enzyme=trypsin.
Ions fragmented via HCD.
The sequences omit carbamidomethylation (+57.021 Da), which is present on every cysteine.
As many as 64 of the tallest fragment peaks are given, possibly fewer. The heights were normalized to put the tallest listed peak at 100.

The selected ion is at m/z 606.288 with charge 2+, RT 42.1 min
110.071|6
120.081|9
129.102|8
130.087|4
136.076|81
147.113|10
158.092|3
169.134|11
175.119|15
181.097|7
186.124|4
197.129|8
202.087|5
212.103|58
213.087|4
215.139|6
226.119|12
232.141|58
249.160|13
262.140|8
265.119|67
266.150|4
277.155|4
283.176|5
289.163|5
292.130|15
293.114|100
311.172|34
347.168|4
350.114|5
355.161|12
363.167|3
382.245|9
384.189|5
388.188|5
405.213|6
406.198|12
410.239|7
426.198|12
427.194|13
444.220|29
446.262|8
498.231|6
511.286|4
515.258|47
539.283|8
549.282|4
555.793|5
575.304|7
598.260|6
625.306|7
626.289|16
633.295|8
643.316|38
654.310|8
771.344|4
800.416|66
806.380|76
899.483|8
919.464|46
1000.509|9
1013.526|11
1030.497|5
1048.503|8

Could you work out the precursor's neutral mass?
Computed: 1210.561 Da. Method: (m/z − 1.00728) × 2.

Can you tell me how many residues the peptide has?
10 residues long.

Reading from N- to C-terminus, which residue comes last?
Arginine, written R.

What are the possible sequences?
YEIYQAPDGR - 99%

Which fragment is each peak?
136.076  immonium Y
158.092  y1-NH3
175.119  y1
213.087  int(PD)
232.141  y2
249.160  int(IY-CO)
265.119  a2
277.155  int(IY)
292.130  int(YQ)
293.114  b2
347.168  y3
363.167  int(YQA)
388.188  b3-H2O
405.213  int(IYQ)
406.198  b3
427.194  y4-NH3
444.220  y4
498.231  y5-NH3
515.258  y5
625.306  y6-H2O
626.289  y6-NH3
643.316  y6
806.380  y7
919.464  y8
1030.497  y9-H2O
1048.503  y9

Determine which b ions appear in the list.
b2 and b3.

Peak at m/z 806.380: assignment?
The ion at m/z 806.380 is y7, corresponding to the last 7 residues (YQAPDGR), charge 1+.

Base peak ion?
The annotation at m/z 293.114 is b2, which stands for the first 2 residues (YE), charge 1+.